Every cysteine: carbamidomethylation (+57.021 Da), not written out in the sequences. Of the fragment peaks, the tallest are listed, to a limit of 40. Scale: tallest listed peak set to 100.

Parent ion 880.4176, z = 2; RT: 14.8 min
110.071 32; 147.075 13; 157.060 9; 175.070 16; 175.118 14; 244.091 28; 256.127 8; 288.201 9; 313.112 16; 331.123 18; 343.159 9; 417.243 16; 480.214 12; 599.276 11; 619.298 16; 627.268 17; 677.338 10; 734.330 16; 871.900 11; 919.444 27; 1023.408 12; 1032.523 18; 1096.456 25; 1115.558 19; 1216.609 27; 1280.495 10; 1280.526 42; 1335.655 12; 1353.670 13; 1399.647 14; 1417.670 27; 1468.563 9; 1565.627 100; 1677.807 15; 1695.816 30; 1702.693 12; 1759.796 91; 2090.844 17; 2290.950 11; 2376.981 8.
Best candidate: NEVHTM(+15.99)LGQSTEEIR (high)
Modified residues: oxidation on M6 | Chemical formula: C71H118N22O28S | Theoretical neutral mass: 1758.8207 Da | Intensity explained: 37% | Cleavages seen: 8 of 14 | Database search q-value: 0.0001 | Measured neutral mass: 1758.821 Da | Stretches of unproven order: N1-E2, T5-M6, G8-E12
Labelled peaks: 110.071 (imm. H), 175.118 (y1), 244.091 (b2), 288.201 (y2), 343.159 (b3), 417.243 (y3), 480.214 (b4), 871.900 (parent-NH3++), 919.444 (y8), 1032.523 (y9), 1096.456 (b10-NH3), 1115.558 (y10-CH4SO), 1216.609 (y11-CH4SO), 1353.670 (y12-CH4SO), 1399.647 (y12-H2O), 1417.670 (y12)
Likely co-fragmented peptide: SSSSVTTSEAHPSTPCSSDDSDLER/3 at m/z 880.37, with 175.070 (b2), 619.298 (y5), 734.330 (y6), 1280.495 (y11), 1565.627 (y14), 1702.693 (y15), 2090.844 (y19), 2290.950 (y21)

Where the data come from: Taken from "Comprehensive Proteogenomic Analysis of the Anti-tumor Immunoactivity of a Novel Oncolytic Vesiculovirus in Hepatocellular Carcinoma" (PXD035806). The sample analysed here came from Mus musculus. FFPE tissue deparaffinized with xylene, lysed in SDS, FASP digestion with trypsin; C18 nanoLC 60 min gradient; Orbitrap Exploris 480, DDA, HCD. Sample details: extract: FFPE tissue, SDS lysis, FASP trypsin digestion. Digestion protease: trypsin. What were the spectra measured on? Orbitrap Exploris 480.